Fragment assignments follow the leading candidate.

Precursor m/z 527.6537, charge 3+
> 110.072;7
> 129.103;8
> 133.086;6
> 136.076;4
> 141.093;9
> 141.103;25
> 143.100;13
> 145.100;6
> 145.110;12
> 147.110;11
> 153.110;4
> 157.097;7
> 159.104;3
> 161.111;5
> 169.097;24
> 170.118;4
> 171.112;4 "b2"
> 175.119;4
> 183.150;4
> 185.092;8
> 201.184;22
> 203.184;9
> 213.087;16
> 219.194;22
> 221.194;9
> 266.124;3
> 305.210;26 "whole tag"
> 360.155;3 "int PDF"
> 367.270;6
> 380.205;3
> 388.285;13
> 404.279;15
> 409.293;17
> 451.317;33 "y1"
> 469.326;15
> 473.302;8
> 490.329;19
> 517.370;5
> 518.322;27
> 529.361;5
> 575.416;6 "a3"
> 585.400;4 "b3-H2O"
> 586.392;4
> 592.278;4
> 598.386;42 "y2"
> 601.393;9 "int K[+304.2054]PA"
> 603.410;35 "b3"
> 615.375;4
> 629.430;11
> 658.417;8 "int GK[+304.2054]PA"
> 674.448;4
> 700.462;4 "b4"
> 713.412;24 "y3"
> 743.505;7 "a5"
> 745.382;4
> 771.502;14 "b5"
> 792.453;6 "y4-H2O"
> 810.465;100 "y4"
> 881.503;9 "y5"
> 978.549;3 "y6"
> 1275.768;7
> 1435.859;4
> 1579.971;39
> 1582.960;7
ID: IGK[+304.2054]PAPDFK[+304.2054]
Match probability: 99%
Alternative assignments: none in contention
PTMs: an iTRAQ 8-plex tag on K3 and an iTRAQ 8-plex tag on K9; Calculated mass: 1579.9547 Da; Precursor error: -9.8 ppm; Intensity explained: 42%; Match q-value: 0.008; From protein: Peroxiredoxin-2 (PRDX2, P32119); Position in protein: 8-16; Taxon: Homo sapiens; Precursor neutral mass: 1579.939 Da; Order taken from the database: I1-G2

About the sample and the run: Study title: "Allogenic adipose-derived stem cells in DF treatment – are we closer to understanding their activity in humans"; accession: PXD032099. Derived from Homo sapiens. The sample: material: wound scraping; clinical group: neuropathic diabetic foot ulcer. Protease used: trypsin. The instrument in this experiment was Q Exactive. Fragment m/z values are singly charged equivalents where a charge could be assigned, and as recorded otherwise.